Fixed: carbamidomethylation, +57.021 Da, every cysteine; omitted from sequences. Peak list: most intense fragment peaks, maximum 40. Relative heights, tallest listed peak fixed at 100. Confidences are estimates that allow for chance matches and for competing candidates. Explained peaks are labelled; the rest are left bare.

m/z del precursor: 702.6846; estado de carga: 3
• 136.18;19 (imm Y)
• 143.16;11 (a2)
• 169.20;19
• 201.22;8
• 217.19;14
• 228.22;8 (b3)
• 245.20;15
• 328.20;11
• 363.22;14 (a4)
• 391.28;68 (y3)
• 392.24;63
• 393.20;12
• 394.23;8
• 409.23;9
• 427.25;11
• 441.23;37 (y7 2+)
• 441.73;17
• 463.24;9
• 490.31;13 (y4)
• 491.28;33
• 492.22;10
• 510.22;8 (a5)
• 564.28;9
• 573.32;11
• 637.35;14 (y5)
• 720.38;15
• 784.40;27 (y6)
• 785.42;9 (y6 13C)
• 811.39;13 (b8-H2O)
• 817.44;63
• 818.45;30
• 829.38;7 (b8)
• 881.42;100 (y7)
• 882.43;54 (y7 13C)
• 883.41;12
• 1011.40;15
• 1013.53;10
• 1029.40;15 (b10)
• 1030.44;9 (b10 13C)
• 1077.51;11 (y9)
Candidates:
1) GLGYFAGYAEPVPFM[Oxidation]VPFK (0.99)
PTMs: oxidation on M15
Molecular formula: C104H144N20O25S
Backbone bonds with an ion: 8 of 18
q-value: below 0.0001
Protein match: ATP synthase subunit a (atpB, Q112Z1)
Residues the ladder does not order: G1-G3, Y4-Y8, A9-E10, P11-V12, P17-K19

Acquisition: organism=Trichodesmium erythraeum IMS101. Sample details: strain: IMS101. Proteolysis: trypsin. Acquisition instrument: Orbitrap Fusion. The fragment scans are low resolution (about ±0.5 m/z).